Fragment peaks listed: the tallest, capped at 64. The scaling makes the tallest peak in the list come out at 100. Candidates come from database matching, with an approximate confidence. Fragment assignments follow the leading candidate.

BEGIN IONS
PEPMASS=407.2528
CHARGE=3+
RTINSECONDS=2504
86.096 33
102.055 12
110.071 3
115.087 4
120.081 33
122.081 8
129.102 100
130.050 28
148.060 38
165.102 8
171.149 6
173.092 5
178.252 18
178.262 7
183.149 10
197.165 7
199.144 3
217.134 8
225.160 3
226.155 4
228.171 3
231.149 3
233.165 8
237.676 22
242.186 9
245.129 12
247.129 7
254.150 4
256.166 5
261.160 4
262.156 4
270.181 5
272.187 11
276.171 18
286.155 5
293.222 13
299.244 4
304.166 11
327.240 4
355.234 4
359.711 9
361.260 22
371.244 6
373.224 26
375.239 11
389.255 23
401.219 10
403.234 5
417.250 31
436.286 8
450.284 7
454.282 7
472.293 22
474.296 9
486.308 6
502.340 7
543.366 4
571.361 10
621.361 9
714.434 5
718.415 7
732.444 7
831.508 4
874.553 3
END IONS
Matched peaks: y_1 = 148.06, y_2 = 247.13, y_4 = 474.30, y_5 = 621.36, y_6 = 718.42, y_6(2+) = 359.71, b_2 = 242.19, b_3 = 389.26, b_4 = 502.34, b_7 = 874.55, y_1-H2O = 130.05, b_2-NH3 = 225.16, b_3-H2O = 371.24, a_3 = 361.26, internal KVV = 327.24, internal PFK = 373.22, internal FKV = 375.24, internal PFKV = 472.29, internal KFLP = 486.31, internal PFKVV = 571.36, L/I immonium = 86.10, E immonium = 102.06, F immonium = 120.08
Top hit: IKFLPFKVVE
Conf.: 0.99
Other contenders: none in contention
Elemental formula: C62H98N12O13
Calculated monoisotopic mass: 1218.7376 Da
Cleavages seen: 8 of 9
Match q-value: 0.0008
Source protein: Endoplasmic reticulum chaperone BiP (HSPA5, P11021)
Location: 112-121
Observed mass: 1218.737 Da
Cleavage: one end was not made by the enzyme

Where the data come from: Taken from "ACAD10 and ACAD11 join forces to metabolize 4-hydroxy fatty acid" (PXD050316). The sample was sourced from Homo sapiens. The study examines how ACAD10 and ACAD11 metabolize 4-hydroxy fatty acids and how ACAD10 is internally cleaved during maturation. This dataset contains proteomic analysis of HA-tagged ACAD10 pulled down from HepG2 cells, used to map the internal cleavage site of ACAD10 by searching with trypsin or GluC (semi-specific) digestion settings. Experimental condition: material: cell lysate affinity pull-down; extract: anti-HA pull-down. The digest was prepared with Glu-C. The measurements used Orbitrap Fusion Lumos as the mass spectrometer and HCD for fragmentation.